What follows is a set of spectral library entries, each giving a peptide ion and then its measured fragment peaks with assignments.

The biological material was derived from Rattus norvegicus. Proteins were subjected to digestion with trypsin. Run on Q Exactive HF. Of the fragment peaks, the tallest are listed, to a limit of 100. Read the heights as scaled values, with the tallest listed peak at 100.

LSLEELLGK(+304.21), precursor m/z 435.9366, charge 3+
120.081 | 5
136.076 | 1
155.118 | 1
171.113 | 1 <internal LG>
173.128 | 10 <a2>
183.113 | 3 <b2-H2O>
194.648 | 4
199.180 | 2 <internal LL-CO>
201.123 | 11 <b2>
215.139 | 5 <internal LE-CO>
226.164 | 10 <y1++>
227.175 | 2 <internal LL>
230.170 | 5
231.097 | 1 <internal EE-CO>
233.180 | 1
241.082 | 3 <internal EE-H2O>
241.191 | 2
243.134 | 12 <internal LE>
251.176 | 1
259.092 | 11 <internal EE>
269.186 | 3
296.197 | 8 <b3-H2O>
305.214 | 14 <intact tag>
312.155 | 5 <internal SLE-H2O>
314.207 | 3 <b3>
326.171 | 2
327.154 | 2
330.166 | 7 <internal SLE>
348.257 | 2
354.166 | 4 <internal LEE-H2O>
356.218 | 1 <internal ELL>
372.176 | 15 <internal LEE>
380.218 | 2
388.289 | 2
407.229 | 2
408.260 | 10
415.255 | 2 <a4>
423.188 | 2
425.239 | 5 <b4-H2O>
440.238 | 2
441.198 | 10
443.250 | 6 <b4>
451.320 | 19 <y1>
459.208 | 11 <internal SLEE>
485.260 | 2 <internal LEEL>
507.338 | 4
508.341 | 100 <y2>
509.260 | 1
511.313 | 2
526.287 | 2
536.271 | 1
544.297 | 4 <a5>
554.282 | 7 <b5-H2O>
572.293 | 9 <b5>
572.372 | 3
589.362 | 1
621.425 | 14 <y3>
640.355 | 2
657.381 | 2 <a6>
667.366 | 2 <b6-H2O>
685.377 | 2 <b6>
734.508 | 1 <y4>
1053.532 | 4
Assignment confidence: confident, 99%

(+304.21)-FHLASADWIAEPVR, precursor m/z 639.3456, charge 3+
110.071 | 43 <imm H>
116.016 | 3
120.081 | 9 <imm F>
136.076 | 4
155.081 | 5
159.076 | 2 <internal AS>
159.092 | 13 <imm W>
169.133 | 3 <internal PV-CO>
175.119 | 10 <y1>
178.064 | 8
181.061 | 3
183.076 | 5
185.128 | 3 <internal LA>
186.087 | 7
197.128 | 3 <internal PV>
198.087 | 2
200.103 | 2
226.082 | 4
230.170 | 6
244.076 | 2
244.093 | 6
272.070 | 9
272.177 | 3
289.097 | 13
296.135 | 9
297.119 | 9
305.214 | 8 <intact tag>
314.146 | 4
315.130 | 4
323.225 | 3
337.718 | 3
348.257 | 5
354.214 | 13 <y3-NH3>
367.125 | 3
371.240 | 21 <y3>
376.252 | 33
388.289 | 3
402.232 | 4
424.288 | 5 <a1>
451.320 | 14
452.283 | 43 <b1>
457.150 | 3
461.341 | 5
474.177 | 2
489.336 | 66
500.283 | 5 <y4>
532.379 | 2
548.373 | 16
560.373 | 60
561.347 | 26 <a2>
564.404 | 2
571.320 | 34 <y5>
577.400 | 4
589.342 | 100 <b2>
646.422 | 5
674.416 | 61
684.404 | 26 <y6>
702.426 | 25 <b3>
773.463 | 18 <b4>
775.463 | 5
776.466 | 7
803.458 | 25
805.464 | 9
842.484 | 13 <b5-H2O>
856.456 | 2
860.495 | 8 <b5>
870.481 | 47 <y7>
873.483 | 2
913.520 | 3 <b6-H2O>
919.469 | 2
931.532 | 2 <b6>
936.494 | 7
947.467 | 3
963.489 | 3
964.491 | 11
985.510 | 19 <y8>
1028.547 | 3 <b7-H2O>
1046.559 | 44 <b7>
1056.547 | 11 <y9>
1125.568 | 2 <y10-H2O>
1143.579 | 28 <y10>
1163.583 | 4
1188.646 | 3
1196.609 | 2 <y11-H2O>
1204.639 | 3 <a8>
1214.617 | 24 <y11>
1232.630 | 2 <b8>
1327.700 | 5 <y12>
1332.765 | 2
1402.818 | 3
1532.848 | 3
1588.899 | 5
1607.915 | 32
1660.975 | 2
1687.964 | 2
1688.970 | 7
1759.973 | 2
1801.052 | 5
1916.095 | 2
1917.099 | 5
Assignment confidence: probable, 90%

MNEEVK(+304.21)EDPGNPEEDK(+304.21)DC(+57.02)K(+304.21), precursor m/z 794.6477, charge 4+
155.081 | 4 <internal PG>
199.107 | 1 <internal PE-CO>
201.069 | 4
226.082 | 2 <internal NE-H2O>
227.102 | 2 <internal PE>
229.064 | 4 <b2-NH3>
230.170 | 7
232.177 | 2
241.129 | 2
244.093 | 6 <internal NE>
246.090 | 13 <b2>
259.092 | 3 <internal EE>
269.124 | 10 <internal PGN>
270.109 | 1 <internal DPG>
305.214 | 9 <intact tag>
358.107 | 4 <b3-NH3>
373.135 | 6 <internal NEE>
375.133 | 9 <b3>
388.288 | 14
405.315 | 2
451.320 | 6 <y1>
459.154 | 3
461.304 | 4
472.203 | 2 <internal NEEV>
487.149 | 4 <b4-NH3>
504.176 | 8 <b4>
532.377 | 3 <internal VK(+304.21)>
562.351 | 6 <internal K(+304.21)E>
611.350 | 13 <y2>
659.368 | 2 <internal K(+304.21)ED-H2O>
661.420 | 6 <internal EVK(+304.21)>
677.379 | 28 <internal K(+304.21)ED>
726.378 | 7 <y3>
739.289 | 2
772.452 | 2
776.447 | 16 <internal VK(+304.21)ED>
790.462 | 5 <internal EEVK(+304.21)>
887.478 | 3
904.504 | 2
905.489 | 8
906.506 | 2
945.495 | 3
1001.556 | 4
1003.558 | 3
1016.522 | 4
1018.501 | 5 <internal PEEDK(+304.21)D>
1034.536 | 13
1117.585 | 2
1148.575 | 4
1158.678 | 16 <y4>
1159.548 | 2
1164.589 | 4 <b7>
1171.592 | 2
1247.632 | 3
1262.591 | 3 <b8-NH3>
1273.706 | 12 <y5>
1278.605 | 5
1279.616 | 19 <b8>
1286.619 | 6
1324.635 | 1
1376.668 | 2 <b9>
1384.740 | 2 <y6-H2O>
1399.679 | 3
1402.749 | 16 <y6>
1433.687 | 2 <b10>
1454.702 | 1
1468.711 | 1
1473.724 | 29
1499.715 | 1
1513.780 | 2 <y7-H2O>
1531.792 | 7 <y7>
1547.731 | 4 <b11>
1588.282 | 3 <prec++>
1610.833 | 6 <y8-H2O>
1628.843 | 100 <y8>
1641.775 | 2
1644.789 | 2 <b12>
1666.793 | 2
1723.816 | 3
1725.864 | 3 <y9-NH3>
1738.833 | 6
1740.839 | 25
1742.883 | 10 <y9>
1799.906 | 14 <y10>
1810.872 | 4
1878.940 | 7 <y11-H2O>
1896.960 | 86 <y11>
2011.982 | 6 <y12>
2123.013 | 3 <y13-H2O>
2141.031 | 4 <y13>
2413.200 | 3
2417.211 | 7
2516.274 | 2
2555.312 | 1 <y14-H2O>
2573.331 | 13 <y14>
2672.394 | 6 <y15>
2800.437 | 3
2930.479 | 3 <y17>
2989.391 | 2
3055.499 | 2
Assignment confidence: confident, 99%

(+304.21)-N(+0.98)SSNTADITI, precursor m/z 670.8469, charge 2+
110.071 | 5
120.081 | 2
136.076 | 2
141.102 | 2
145.097 | 1 <internal TA-CO>
169.097 | 1
169.134 | 1
171.076 | 2
173.092 | 2 <internal TA>
187.071 | 1 <internal AD>
187.087 | 2
187.144 | 9
197.128 | 1
198.087 | 3 <internal NT-H2O>
201.123 | 6 <internal DI-CO>
215.139 | 9 <y2-H2O>
216.098 | 1 <internal NT>
216.113 | 1
229.118 | 2 <internal DI>
230.170 | 4
233.150 | 24 <y2>
233.180 | 2
270.109 | 1 <internal TAD-H2O>
279.646 | 3
288.119 | 6 <internal TAD>
288.651 | 2
305.214 | 3 <intact tag>
312.155 | 2 <internal DIT-H2O>
323.225 | 2
330.166 | 4 <internal DIT>
345.672 | 3
353.725 | 2
382.199 | 6
383.189 | 2
384.151 | 2
385.135 | 2
387.191 | 3
396.196 | 20
417.717 | 3
420.241 | 10 <b1>
431.715 | 5
432.206 | 2
451.320 | 7
480.715 | 1
487.275 | 1
489.229 | 9
489.262 | 1 <b2-H2O>
505.330 | 2
507.273 | 8 <b2>
515.351 | 5
538.352 | 8
548.373 | 5
566.311 | 3 <a3>
576.295 | 5 <b3-H2O>
584.373 | 1
594.305 | 18 <b3>
602.383 | 3
605.299 | 2
609.389 | 3
611.332 | 2
618.414 | 5
655.410 | 2
673.418 | 2
680.353 | 3 <a4>
690.338 | 3 <b4-H2O>
692.427 | 2
706.442 | 9
708.348 | 37 <b4>
709.335 | 1
728.353 | 1
731.498 | 2
746.362 | 2
765.363 | 2
781.401 | 5 <a5>
788.448 | 4
791.386 | 9 <b5-H2O>
809.396 | 26 <b5>
820.485 | 2
835.411 | 6
852.438 | 3 <a6>
857.468 | 5
860.541 | 2
862.423 | 3 <b6-H2O>
863.407 | 1 <b6-NH3>
875.480 | 5
880.433 | 10 <b6>
918.525 | 1
923.477 | 2
928.505 | 4
946.516 | 10
974.544 | 13
977.449 | 4 <b7-H2O>
978.434 | 13 <b7-NH3>
994.460 | 2
995.460 | 100 <b7>
1059.600 | 3
1073.613 | 11
1080.549 | 1 <a8>
1108.545 | 4 <b8>
1191.580 | 1 <b9-H2O>
Assignment confidence: confident, 99%